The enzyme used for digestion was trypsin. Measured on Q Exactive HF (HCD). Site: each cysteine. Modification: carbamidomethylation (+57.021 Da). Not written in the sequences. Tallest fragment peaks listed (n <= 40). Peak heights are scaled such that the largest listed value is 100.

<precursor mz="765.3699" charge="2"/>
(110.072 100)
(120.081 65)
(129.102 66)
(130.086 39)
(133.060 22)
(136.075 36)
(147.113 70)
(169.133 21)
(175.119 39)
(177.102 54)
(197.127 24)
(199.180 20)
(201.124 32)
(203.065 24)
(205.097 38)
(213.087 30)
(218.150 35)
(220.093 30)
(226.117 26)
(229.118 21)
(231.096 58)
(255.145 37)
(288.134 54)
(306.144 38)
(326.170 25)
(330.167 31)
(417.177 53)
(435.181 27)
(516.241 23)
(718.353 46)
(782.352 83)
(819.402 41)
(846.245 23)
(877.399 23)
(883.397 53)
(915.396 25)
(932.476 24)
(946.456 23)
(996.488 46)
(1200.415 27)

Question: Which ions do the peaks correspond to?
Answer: 147.113 [y1]; 782.352 [y6]; 883.397 [y7]; 996.488 [y8]; 205.097 [b2]; 306.144 [b3]; 129.102 [y1-H2O]; 130.086 [y1-NH3]; 718.353 [y6-CH4SO]; 819.402 [y7-CH4SO]; 288.134 [b3-H2O]; 417.177 [b4-H2O]; 516.241 [b5-H2O]; 177.102 [a2]; 201.124 [internal EV-CO]; 213.087 [internal TE-H2O]; 229.118 [internal EV]; 231.096 [internal TE]; 330.167 [internal TEV]; 120.081 [immonium F]; 136.075 [immonium Y]

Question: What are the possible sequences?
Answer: GFTEVITPNM[+15.9949]YNK
Chance of being right: 0.99

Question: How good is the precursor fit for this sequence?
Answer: Calculation gives m/z 765.3689, hence an error of +1.4 ppm.